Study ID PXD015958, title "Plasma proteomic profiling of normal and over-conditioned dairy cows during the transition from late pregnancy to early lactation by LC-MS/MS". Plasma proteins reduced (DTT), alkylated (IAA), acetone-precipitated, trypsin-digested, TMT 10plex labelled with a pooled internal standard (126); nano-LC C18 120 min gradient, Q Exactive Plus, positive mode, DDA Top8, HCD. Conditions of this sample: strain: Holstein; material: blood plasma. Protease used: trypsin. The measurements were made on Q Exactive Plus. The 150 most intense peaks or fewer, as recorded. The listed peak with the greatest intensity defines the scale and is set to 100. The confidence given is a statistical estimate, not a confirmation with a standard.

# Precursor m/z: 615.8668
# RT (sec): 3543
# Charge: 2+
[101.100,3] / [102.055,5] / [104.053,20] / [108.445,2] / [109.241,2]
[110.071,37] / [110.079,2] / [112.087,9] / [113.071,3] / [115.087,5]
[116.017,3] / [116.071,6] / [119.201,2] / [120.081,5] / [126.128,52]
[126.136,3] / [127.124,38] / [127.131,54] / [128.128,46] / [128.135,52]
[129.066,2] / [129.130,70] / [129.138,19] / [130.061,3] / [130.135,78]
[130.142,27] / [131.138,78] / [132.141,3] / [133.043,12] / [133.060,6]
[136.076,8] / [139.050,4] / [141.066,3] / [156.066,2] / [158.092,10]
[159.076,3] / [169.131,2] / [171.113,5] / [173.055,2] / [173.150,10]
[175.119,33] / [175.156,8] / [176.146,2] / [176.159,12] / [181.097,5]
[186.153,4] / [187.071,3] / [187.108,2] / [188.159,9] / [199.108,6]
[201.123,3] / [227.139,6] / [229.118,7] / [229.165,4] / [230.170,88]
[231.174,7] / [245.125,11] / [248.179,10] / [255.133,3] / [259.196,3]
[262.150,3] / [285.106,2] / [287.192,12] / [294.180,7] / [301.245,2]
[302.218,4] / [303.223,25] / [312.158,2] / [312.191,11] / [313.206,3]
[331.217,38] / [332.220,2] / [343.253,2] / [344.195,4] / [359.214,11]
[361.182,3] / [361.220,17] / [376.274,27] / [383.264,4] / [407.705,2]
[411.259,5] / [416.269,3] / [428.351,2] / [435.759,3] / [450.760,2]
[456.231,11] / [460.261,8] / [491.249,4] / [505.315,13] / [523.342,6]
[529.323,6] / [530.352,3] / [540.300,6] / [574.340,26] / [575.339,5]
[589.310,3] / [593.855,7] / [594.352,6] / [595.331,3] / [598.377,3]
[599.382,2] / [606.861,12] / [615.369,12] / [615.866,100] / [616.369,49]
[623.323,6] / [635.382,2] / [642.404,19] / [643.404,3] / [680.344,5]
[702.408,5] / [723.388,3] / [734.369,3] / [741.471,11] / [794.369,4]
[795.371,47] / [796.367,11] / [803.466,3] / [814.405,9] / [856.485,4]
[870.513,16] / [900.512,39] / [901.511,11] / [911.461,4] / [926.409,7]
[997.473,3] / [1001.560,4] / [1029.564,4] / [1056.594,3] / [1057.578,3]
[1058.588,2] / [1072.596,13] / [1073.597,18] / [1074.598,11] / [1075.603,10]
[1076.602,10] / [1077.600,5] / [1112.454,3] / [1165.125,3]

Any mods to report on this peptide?
Yes, it carries a TMT 6/10/11-plex tag on the N-terminus.

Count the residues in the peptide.
9 residues in total.

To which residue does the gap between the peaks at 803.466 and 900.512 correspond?
It works out to 97.046, which fits proline (P) (residue mass 97.053).

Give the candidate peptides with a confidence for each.
(+229.16)-TPTLVEVSR - secure, 99%

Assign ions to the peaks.
immonium E: 102.06
immonium R-NH3: 112.09
reporter ion: 126.13
reporter ion: 126.14
reporter ion: 127.12
reporter ion: 127.13
reporter ion: 128.13
reporter ion: 128.14
reporter ion: 129.13
reporter ion: 129.14
reporter ion: 130.14
reporter ion: 130.14
reporter ion: 131.14
reporter ion iso1: 132.14
y1-NH3: 158.09
y1: 175.12
cleaved tag: 230.17
cleaved tag iso1: 231.17
y2-NH3: 245.13
y2: 262.15
int. PTL-H2O: 294.18
a1: 303.22
int. PTL: 312.19
b1: 331.22
b1 iso1: 332.22
y3-NH3: 344.20
y3: 361.22
int. PTLV: 411.26
y8++: 450.76
b3: 529.32
int. PTLVE: 540.30
precursor-H2O++: 606.86
precursor++: 615.87
precursor++ iso1: 616.37
b4: 642.40
b4 iso1: 643.40
y6: 702.41
b5: 741.47
y7: 803.47
b6: 870.51
y8: 900.51
y8 iso1: 901.51

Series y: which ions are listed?
y1, y2, y3, y6, y7 and y8.

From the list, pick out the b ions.
b1, b3, b4, b5 and b6.

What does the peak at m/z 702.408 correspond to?
m/z: 702.408 | Ion: y6 | Description: the last 6 residues (LVEVSR), charge 1+

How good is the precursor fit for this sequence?
Error +0.7 ppm vs. calculated m/z 615.8664.